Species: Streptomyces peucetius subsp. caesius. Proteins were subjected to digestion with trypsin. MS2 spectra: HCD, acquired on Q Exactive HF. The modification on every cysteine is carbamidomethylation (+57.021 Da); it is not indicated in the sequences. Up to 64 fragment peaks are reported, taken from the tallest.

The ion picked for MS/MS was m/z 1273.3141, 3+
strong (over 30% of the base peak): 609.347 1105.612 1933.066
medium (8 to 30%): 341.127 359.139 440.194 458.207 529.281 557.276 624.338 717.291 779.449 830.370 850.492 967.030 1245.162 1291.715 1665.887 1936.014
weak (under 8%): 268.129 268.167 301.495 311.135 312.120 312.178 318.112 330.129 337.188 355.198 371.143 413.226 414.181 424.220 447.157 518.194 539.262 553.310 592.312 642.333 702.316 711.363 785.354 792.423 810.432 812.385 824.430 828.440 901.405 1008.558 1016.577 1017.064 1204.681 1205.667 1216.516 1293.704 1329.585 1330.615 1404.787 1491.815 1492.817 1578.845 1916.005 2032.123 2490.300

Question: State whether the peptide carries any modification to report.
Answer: No.

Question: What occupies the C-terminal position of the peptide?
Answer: R, arginine.

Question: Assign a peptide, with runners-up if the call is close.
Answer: GMEEAQALAEEGIPCTVVPGISSSISVPSAAGIPVTHR (firm, 99%)

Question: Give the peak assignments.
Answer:
- y11, 1105.61
- y20, 1933.07
- y5, 609.35
- internal PCTV, 458.21
- internal PCTVV, 557.28
- y13, 1291.72
- y20^2, 967.03
- y17, 1665.89
- internal PCT, 359.14
- y7, 779.45
- internal PCT-18, 341.13
- b8, 830.37
- y8, 850.49
- y25^2, 1245.16
- b7, 717.29
- y12, 1204.68
- b9, 901.41
- internal EEA, 330.13
- y21, 2032.12
- b5, 518.19
- b13, 1329.59
- y16, 1578.85
- b12, 1216.52
- y11^2, 553.31
- b3, 318.11
- y3, 413.23
- y15 iso1, 1492.82
- y10, 1008.56
- y14, 1404.79
- y15, 1491.82
- internal GIP, 268.17
- internal PGIS, 355.20
- b4, 447.16
- internal EEA-18, 312.12
- y5-17, 592.31
- y20-17, 1916.01
- y2, 312.18
- y21^2, 1016.58